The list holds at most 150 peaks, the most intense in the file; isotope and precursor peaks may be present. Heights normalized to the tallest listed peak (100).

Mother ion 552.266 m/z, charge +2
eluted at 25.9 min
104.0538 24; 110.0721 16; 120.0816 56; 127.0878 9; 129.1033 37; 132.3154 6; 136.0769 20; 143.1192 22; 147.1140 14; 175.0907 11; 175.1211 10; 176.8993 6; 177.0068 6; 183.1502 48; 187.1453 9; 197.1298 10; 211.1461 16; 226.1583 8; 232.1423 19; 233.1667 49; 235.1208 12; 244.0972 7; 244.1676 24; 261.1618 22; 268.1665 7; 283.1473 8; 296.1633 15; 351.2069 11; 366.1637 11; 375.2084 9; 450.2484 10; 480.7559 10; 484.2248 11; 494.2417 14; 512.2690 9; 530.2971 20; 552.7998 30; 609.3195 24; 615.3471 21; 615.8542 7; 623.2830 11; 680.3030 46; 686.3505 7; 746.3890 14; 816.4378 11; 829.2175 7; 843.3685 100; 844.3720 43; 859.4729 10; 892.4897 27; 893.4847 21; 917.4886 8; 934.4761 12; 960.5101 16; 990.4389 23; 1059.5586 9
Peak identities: 175.1211 [y1 +R] | 232.1423 [y2 +G] | 494.2417 [y4 +FD] | 623.2830 [y5 +E] | 680.3030 [y6 +G] | 843.3685 [y7 +Y] | 990.4389 [y8 +F] | 261.1618 [b2 +IF] | 233.1667 [a2] | 120.0816 [imm. F] | 136.0769 [imm. Y] | 844.3720 [y7 13C]
Peptide call: IFYGEFDGR
Confidence: 0.99
Chemical formula: C52H70N12O15
Matched intensity: 40%
Bond coverage: 7 of 8
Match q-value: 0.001
Observed mass: 1102.517 Da
Stretches of unproven order: F6-D7

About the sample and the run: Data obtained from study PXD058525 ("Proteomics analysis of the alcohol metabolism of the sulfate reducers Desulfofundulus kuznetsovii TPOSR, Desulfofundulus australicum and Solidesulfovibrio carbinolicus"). Sample conditions: material: cells; genotype: wild type; treatment: electron donor: ethanol; dose: 20 mM; medium: sulfate basal medium with cobalt and vitamin B12; time: mid-exponential phase. Digestion of the proteins employed trypsin. Instrument: Orbitrap Exploris 480; fragmentation: HCD.